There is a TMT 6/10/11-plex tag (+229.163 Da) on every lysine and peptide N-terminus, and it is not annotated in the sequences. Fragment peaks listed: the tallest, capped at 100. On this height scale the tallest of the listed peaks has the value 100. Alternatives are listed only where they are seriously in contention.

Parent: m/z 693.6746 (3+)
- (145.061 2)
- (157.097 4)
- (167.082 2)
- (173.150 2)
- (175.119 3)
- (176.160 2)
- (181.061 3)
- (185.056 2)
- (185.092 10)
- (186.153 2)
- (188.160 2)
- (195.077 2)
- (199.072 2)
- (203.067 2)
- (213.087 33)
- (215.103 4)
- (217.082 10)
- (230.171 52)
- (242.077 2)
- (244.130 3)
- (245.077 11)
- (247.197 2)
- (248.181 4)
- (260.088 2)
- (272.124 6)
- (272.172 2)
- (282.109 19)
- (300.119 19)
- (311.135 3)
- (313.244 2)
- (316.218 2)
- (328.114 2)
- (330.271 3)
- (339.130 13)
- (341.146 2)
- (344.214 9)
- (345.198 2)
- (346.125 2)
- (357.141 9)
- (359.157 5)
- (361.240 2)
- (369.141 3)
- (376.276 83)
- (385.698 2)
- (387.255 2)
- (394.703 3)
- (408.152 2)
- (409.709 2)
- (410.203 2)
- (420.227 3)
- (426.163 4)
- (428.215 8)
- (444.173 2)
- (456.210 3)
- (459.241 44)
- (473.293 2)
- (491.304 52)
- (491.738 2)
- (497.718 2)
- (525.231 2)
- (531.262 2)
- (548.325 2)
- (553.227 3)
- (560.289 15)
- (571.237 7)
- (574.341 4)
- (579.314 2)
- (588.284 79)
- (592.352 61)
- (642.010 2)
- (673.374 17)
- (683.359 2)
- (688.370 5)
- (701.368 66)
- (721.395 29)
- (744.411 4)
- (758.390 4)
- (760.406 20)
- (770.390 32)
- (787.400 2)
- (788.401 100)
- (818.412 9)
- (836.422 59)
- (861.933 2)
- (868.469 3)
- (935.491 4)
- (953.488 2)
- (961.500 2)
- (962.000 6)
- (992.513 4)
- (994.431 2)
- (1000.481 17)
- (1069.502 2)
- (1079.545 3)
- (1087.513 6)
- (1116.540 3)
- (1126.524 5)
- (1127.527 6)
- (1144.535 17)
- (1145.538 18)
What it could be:
1. NDELSPDSGVDETDK: 99%
Chemical formula: C80[13C]8H141N19[15N]2O36; Precursor error: -1.8 ppm; Backbone bonds with an ion: 13 of 14; Source protein: Glycogen-binding subunit 76A (Gbs-76A, Q9VVY3)
Ion assignments:
376.28	y1
491.30	y2
592.35	y3
721.40	y4
836.42	y5
935.49	y6
992.51	y7
1079.55	y8
344.21	b1
459.24	b2
588.28	b3
701.37	b4
788.40	b5
1000.48	b7
1087.51	b8
1144.54	b9
473.29	y2-H2O
574.34	y3-H2O
818.41	y5-H2O
409.71	y5-H2O++
410.20	y5-NH3++
683.36	b4-H2O
770.39	b5-H2O
1069.50	b8-H2O
1126.52	b9-H2O
316.22	a1
560.29	a3
673.37	a4
760.41	a5
1116.54	a9
145.06	internal SG
157.10	internal GV
167.08	internal SP-H2O
185.06	internal DS-H2O
185.09	internal SP
199.07	internal TD-H2O
203.07	internal DS
213.09	internal PD
215.10	internal VD
217.08	internal TD
242.08	internal DSG-H2O
244.13	internal SGV
245.08	internal DE
260.09	internal DSG
272.12	internal GVD
282.11	internal SPD-H2O
300.12	internal SPD
328.11	internal DET-H2O
346.13	internal DET
357.14	internal PDSG
359.16	internal DSGV
456.21	internal PDSGV
571.24	internal PDSGVD
230.17	whole tag
1127.53	b9-H2O M+1
1145.54	b9 M+1

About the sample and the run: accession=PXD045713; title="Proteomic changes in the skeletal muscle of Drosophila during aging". Origin (species): Drosophila melanogaster. Sample details: run type: fraction series; strain: w1118; material: thorax (skeletal muscle), male; mixed conditions: age 1 week and 8 weeks; fraction: 14. Proteins were digested with trypsin. Peptides were fragmented with HCD and the spectra were recorded on Orbitrap Fusion.